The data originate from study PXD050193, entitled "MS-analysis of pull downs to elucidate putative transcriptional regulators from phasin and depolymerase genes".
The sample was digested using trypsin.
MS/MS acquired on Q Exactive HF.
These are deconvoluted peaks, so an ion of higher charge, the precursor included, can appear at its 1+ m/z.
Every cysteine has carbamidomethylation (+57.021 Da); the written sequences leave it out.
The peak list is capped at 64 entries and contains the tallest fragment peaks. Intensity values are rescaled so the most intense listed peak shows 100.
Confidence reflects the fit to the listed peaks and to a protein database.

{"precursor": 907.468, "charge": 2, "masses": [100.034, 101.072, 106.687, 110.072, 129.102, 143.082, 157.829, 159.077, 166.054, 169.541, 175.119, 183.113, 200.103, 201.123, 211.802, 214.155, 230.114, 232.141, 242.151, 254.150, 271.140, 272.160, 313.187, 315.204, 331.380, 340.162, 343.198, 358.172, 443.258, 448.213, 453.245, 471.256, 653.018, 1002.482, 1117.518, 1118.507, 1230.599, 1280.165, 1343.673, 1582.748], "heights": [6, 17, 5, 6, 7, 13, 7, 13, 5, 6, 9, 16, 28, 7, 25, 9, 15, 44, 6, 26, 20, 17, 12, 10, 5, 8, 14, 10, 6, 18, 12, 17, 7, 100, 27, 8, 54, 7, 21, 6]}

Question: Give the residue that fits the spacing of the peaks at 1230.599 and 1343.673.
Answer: The step is 113.074; leucine or isoleucine (L/I) has residue mass 113.084 and matches it.

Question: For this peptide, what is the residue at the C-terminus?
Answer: It is arginine (R).

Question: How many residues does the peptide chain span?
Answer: The peptide has 17 residues.

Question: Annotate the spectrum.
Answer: y1 +R = 175.119, y2 +G = 232.141, y4 +TD = 448.213, y9 = 1002.482, y10 +D = 1117.518, y11 +I = 1230.599, y12 +I = 1343.673, b2 +LS = 201.123, b3 +A = 272.160, b4 +A = 343.198, b5 +Q = 471.256, b2-H2O = 183.113, b3-H2O = 254.150, b5-H2O = 453.245, a4 = 315.204, a5 = 443.258, internal AA = 143.082, internal SA = 159.077, internal AQ = 200.103, internal QI-CO = 214.155, internal TQ = 230.114, internal QI = 242.151, internal AAQ = 271.140, internal AQI = 313.187, internal SAAQ = 358.172, immonium Q = 101.072

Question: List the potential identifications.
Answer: LSAAQIIDPTQLDTDGR [high, 99%]

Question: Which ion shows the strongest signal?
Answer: You are looking at y9 at m/z 1002.482, which corresponds to the last 9 residues (PTQLDTDGR), charge 1+.

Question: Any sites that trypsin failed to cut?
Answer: Missed sites: 0.